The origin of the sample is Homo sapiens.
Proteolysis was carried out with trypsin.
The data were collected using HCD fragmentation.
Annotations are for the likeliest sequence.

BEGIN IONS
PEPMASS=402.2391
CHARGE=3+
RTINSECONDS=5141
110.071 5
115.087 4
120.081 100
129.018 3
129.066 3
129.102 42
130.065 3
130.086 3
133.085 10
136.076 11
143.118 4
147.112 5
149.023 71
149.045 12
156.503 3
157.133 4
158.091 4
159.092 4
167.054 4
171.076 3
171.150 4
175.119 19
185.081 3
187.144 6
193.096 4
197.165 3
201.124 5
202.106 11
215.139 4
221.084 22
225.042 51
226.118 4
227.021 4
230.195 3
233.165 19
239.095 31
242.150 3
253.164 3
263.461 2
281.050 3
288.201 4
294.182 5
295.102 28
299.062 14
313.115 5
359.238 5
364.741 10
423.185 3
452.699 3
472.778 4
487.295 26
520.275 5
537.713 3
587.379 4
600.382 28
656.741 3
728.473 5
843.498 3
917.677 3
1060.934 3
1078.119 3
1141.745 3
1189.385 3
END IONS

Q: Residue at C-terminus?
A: Arginine, symbol R.

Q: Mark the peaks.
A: 175.12 (y1) | 288.20 (y2) | 359.24 (y3) | 487.30 (y4) | 600.38 (y5) | 728.47 (y6) | 364.74 (y6(2+)) | 843.50 (y7) | 472.78 (y8(2+)) | 158.09 (y1-17) | 233.17 (a2) | 120.08 (imm(F))

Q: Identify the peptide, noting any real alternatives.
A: FLTDKLQALR
Confidence in the match: near certain, 99%